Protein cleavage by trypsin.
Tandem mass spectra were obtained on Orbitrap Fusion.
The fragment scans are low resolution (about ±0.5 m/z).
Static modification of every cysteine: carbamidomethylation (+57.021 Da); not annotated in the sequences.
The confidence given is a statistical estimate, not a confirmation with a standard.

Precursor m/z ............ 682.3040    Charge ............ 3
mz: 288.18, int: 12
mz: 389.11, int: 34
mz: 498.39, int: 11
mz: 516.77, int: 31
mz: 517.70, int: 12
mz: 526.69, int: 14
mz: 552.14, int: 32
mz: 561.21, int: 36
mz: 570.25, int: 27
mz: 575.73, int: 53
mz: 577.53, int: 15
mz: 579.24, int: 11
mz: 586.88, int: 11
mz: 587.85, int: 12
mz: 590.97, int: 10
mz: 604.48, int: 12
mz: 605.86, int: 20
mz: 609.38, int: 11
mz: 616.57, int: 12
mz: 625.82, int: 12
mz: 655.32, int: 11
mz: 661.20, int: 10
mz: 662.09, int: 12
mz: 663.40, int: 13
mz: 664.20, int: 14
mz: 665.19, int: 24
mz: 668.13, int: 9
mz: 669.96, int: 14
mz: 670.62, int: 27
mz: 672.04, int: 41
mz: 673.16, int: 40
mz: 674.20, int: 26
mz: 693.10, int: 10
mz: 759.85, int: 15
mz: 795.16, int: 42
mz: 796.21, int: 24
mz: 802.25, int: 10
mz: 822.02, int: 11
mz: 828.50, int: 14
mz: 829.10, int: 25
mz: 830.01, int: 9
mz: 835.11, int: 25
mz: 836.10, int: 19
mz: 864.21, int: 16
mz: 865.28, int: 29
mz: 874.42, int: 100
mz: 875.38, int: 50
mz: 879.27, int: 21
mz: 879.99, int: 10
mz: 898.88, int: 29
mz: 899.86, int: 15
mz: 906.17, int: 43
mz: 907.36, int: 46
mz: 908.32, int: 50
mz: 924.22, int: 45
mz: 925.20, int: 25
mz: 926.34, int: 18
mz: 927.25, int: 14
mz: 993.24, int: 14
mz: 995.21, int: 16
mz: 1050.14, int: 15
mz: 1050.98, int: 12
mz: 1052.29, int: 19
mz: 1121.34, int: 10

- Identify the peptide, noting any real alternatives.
  #1 MVYDYYASGAEDQYTLR	0.99

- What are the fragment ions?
    389.11 y(3)
  552.14 y(4)
  795.16 y(6)
  924.22 y(7)
  995.21 y(8)
  1052.29 y(9)
  526.69 y(9)++
  570.25 y(10)++
  605.86 y(11)++
  908.32 y(15)++
  672.04 b(5)
  835.11 b(6)
  906.17 b(7)
  993.24 b(8)
  1050.14 b(9)
  561.21 b(10)++
  625.82 b(11)++
  829.10 b(14)++
  879.27 b(15)++
  516.77 b(9)-H2O++
  616.57 b(11)-H2O++
  1121.34 b(10) or y(10)-H2O
  796.21 y(6) M+1
  925.20 y(7) M+1
  1050.98 b(9) M+1

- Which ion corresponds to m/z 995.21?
  The identity of the m/z 995.21 peak is y(8): the last 8 residues (AEDQYTLR), charge 1+.

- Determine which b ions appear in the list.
  b5, b6, b7, b8, b9, b10, b11, b14 and b15.